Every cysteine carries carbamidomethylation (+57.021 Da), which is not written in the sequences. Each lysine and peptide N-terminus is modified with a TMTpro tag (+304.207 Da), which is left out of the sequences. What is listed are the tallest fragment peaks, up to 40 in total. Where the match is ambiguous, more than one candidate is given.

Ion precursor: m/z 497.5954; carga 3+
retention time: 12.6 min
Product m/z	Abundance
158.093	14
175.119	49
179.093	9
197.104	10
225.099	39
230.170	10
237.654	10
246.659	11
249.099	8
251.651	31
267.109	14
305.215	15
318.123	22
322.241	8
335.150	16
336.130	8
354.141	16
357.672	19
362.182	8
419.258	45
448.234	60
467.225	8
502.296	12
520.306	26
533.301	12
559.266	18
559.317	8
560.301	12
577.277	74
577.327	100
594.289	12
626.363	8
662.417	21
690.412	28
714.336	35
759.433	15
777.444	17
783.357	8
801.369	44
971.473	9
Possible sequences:
1) NTGLSHELCR (99%)
Calculated mass: 1489.7632 Da
Matched intensity: 86%
Backbone bonds with an ion: 9 of 9
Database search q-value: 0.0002
Precursor neutral mass: 1489.764 Da
Residues the ladder does not order: none
Assignments: 577.327 [b3] | 577.277 [y4] | 448.234 [y3] | 175.119 [y1] | 419.258 [b1] | 801.369 [y6] | 225.099 [internal SH] | 714.336 [y5] | 690.412 [b4] | 520.306 [b2] | 318.123 [y2-NH3] | 662.417 [a4] | 357.672 [y5^2] | 559.266 [y4-H2O] | 777.444 [b5] | 335.150 [y2] | 354.141 [internal SHE] | 759.433 [b5-H2O] | 305.215 [intact tag] | 158.093 [y1-NH3] | 267.109 [internal HE] | 502.296 [b2-H2O] | 560.301 [b3-NH3] | 197.104 [internal SH-CO] | 971.473 [y8] | 783.357 [y6-H2O] | 559.317 [b3-H2O] | 336.130 [internal SHE-H2O] | 467.225 [internal LSHE] | 249.099 [internal HE-H2O]

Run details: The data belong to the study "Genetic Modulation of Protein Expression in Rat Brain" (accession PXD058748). The sample was prepared from Rattus norvegicus. Sample conditions: material: whole brain. Digestion was done with trypsin. Run on Orbitrap Fusion, fragmented with HCD.